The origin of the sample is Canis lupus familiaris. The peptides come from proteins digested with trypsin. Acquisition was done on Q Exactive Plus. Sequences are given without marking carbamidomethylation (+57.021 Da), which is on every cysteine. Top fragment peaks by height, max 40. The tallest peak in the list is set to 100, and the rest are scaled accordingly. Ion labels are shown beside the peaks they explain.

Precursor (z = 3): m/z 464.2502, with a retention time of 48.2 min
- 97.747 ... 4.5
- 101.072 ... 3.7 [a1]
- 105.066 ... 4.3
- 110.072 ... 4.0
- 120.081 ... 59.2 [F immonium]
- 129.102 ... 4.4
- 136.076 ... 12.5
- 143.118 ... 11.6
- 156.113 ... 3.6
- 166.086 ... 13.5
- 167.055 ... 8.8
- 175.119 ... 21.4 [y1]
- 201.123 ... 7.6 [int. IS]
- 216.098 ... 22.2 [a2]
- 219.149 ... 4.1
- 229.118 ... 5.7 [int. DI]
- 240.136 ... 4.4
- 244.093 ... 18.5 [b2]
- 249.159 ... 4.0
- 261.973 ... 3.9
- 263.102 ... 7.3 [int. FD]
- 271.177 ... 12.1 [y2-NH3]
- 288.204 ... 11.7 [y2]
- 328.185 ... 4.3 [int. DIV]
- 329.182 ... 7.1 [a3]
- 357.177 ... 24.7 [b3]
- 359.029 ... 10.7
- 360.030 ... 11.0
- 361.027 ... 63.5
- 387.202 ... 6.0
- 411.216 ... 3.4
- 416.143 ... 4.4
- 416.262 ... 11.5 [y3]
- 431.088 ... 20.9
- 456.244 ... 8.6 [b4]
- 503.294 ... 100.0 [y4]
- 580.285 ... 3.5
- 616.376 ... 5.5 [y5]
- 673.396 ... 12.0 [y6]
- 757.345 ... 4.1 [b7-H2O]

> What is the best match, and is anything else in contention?
* QDIVFDGISQIR (confidence 0.99)

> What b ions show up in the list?
b2, b3 and b4.

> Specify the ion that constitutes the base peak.
m/z 503.294 is labelled y4, which refers to the last 4 residues (SQIR), charge 1+.

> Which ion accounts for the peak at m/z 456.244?
Ion: b4. m/z: 456.244. Corresponds to the first 4 residues (QDIV), charge 1+.

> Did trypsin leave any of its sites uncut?
No missed sites.